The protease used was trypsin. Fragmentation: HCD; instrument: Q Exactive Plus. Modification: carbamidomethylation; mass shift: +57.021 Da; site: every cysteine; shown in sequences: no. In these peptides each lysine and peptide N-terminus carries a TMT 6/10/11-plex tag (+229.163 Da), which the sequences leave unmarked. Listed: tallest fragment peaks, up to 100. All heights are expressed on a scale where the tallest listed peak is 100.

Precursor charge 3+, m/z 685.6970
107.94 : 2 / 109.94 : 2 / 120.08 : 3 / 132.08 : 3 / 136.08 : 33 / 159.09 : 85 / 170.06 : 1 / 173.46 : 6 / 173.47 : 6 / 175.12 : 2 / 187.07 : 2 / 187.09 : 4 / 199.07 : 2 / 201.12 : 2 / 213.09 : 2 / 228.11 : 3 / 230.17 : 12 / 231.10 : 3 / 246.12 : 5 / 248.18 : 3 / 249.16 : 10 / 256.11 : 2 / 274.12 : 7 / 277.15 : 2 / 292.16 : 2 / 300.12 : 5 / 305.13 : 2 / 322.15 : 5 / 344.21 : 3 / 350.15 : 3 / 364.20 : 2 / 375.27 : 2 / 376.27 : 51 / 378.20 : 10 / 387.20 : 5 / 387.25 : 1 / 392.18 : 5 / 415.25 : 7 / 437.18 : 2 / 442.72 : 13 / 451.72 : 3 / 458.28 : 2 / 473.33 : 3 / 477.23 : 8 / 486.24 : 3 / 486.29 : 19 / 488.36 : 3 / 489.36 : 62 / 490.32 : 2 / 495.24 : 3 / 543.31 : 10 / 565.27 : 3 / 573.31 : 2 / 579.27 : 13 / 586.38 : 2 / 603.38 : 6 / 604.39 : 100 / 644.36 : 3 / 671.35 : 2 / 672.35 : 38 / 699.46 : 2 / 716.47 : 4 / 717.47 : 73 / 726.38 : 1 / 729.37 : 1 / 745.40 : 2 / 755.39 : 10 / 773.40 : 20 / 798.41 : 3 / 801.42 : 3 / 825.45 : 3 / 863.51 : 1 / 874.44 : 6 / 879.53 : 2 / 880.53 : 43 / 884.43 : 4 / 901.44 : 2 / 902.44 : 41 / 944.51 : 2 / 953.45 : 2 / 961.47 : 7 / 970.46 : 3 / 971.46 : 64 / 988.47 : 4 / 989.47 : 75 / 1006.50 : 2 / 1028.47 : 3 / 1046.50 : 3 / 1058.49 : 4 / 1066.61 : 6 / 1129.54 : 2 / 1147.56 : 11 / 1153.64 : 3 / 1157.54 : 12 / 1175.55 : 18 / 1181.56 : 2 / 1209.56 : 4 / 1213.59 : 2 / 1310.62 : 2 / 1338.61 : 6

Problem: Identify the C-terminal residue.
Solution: Lysine, symbol K.

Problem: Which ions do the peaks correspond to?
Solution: 376.27 = y1 +K; 489.36 = y2 +L; 604.39 = y3 +D; 717.47 = y4 +I; 880.53 = y5 +Y; 1066.61 = y6 +W; 1153.64 = y7 +S; 344.21 = b1 +N; 415.25 = b2 +A; 486.29 = b3 +A; 543.31 = b4 +G; 672.35 = b5 +E; 773.40 = b6 +T; 902.44 = b7 +E; 989.47 = b8 +S; 1175.55 = b9 +W; 1338.61 = b10 +Y; 586.38 = y3-H2O; 699.46 = y4-H2O; 863.51 = y5-NH3; 755.39 = b6-H2O; 884.43 = b7-H2O; 971.46 = b8-H2O; 1157.54 = b9-H2O; 387.25 = a2; 644.36 = a5; 745.40 = a6; 874.44 = a7; 961.47 = a8; 1147.56 = a9; 1310.62 = a10; 187.07 = internal-GE; 213.09 = internal-ET-H2O; 231.10 = internal-ET; 246.12 = internal-SW-CO; 249.16 = internal-YI-CO; 256.11 = internal-SW-H2O; 274.12 = internal-SW; 277.15 = internal-YI; 322.15 = internal-WY-CO; 350.15 = internal-WY; 392.18 = internal-YID; 437.18 = internal-SWY; 136.08 = imm(Y); 159.09 = imm(W); 230.17 = intact tag

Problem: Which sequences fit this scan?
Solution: NAAGETESWYIDLK, 99%

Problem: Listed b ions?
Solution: b1, b2, b3, b4, b5, b6, b7, b8, b9 and b10.

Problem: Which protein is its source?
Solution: Putative lipid transfer protein (CTHT_0052550, G0SDP8, Chaetomium thermophilum), residues 45 to 58.

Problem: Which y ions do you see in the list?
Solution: y1, y2, y3, y4, y5, y6 and y7.

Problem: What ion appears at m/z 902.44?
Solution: The peak at m/z 902.44 is assigned to b7, which represents the first 7 residues (NAAGETE), charge 1+.